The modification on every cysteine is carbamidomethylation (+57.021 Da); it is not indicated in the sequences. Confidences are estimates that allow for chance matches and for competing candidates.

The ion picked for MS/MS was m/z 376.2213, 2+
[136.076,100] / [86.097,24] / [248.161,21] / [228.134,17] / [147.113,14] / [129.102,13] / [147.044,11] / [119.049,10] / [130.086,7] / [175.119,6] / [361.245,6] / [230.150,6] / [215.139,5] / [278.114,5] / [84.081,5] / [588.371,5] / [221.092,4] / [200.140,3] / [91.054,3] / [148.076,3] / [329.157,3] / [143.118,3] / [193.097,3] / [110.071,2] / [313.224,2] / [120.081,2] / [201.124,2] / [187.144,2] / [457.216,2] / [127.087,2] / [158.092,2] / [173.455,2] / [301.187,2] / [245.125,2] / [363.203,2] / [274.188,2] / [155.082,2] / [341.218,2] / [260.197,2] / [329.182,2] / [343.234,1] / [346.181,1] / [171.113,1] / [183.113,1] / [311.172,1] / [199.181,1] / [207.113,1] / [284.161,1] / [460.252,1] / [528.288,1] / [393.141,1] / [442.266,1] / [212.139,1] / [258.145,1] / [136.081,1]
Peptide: YGGIITK, confident
Modified residues: none
Molecular formula: C35H58N8O10
Explained intensity: 74%
Cleavages seen: 6 of 6
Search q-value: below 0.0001
Protein: Valine--tRNA ligase (valS, Q8RHK3)
Protein positions: 123-129
Taxon: Fusobacterium nucleatum
Order taken from the database: none
What each peak is: 84.08 (imm K-NH3) | 86.10 (imm L/I) | 129.10 (y1-H2O) | 130.09 (y1-NH3) | 136.08 (imm Y) | 143.12 (GI-CO internal) | 147.11 (y1) | 171.11 (GI internal) | 187.14 (IT-CO internal) | 193.10 (a2) | 215.14 (IT internal) | 221.09 (b2) | 228.13 (GGI internal) | 230.15 (y2-H2O) | 248.16 (y2) | 278.11 (b3) | 341.22 (GGII internal) | 343.23 (y3-H2O) | 361.25 (y3) | 588.37 (y6)

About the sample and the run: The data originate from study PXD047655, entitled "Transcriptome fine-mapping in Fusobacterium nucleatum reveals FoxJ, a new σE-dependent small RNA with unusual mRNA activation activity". The biological source of the sample is Fusobacterium nucleatum subsp. nucleatum ATCC 23726. Digestion: trypsin. The measurements used Orbitrap Fusion as the mass spectrometer and HCD for fragmentation.